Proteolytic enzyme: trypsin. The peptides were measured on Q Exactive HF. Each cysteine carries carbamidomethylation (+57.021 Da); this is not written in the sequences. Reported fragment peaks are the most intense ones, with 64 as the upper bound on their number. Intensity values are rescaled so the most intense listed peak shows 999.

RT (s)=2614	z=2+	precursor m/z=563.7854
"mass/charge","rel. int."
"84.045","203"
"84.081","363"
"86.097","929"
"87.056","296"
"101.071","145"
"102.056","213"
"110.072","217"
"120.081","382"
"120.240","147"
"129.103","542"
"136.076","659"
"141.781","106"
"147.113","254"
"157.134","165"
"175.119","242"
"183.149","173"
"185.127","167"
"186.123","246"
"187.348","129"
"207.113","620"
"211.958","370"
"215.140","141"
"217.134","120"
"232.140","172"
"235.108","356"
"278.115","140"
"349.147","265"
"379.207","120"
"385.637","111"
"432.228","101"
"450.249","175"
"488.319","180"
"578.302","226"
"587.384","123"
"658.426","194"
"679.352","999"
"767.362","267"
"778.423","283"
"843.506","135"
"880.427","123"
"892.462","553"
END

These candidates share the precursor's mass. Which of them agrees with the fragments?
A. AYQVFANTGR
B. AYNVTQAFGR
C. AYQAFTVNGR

Answer: B

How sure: very high
Labelled peaks: 175.119 is y1; 232.140 is y2; 379.207 is y3; 450.249 is y4; 578.302 is y5; 679.352 is y6; 778.423 is y7; 892.462 is y8; 235.108 is b2; 349.147 is b3; 207.113 is a2; 278.115 is internal YN; 84.045 is Imm-Q-NH3; 87.056 is Imm-N; 101.071 is Imm-Q; 120.081 is Imm-F; 136.076 is Imm-Y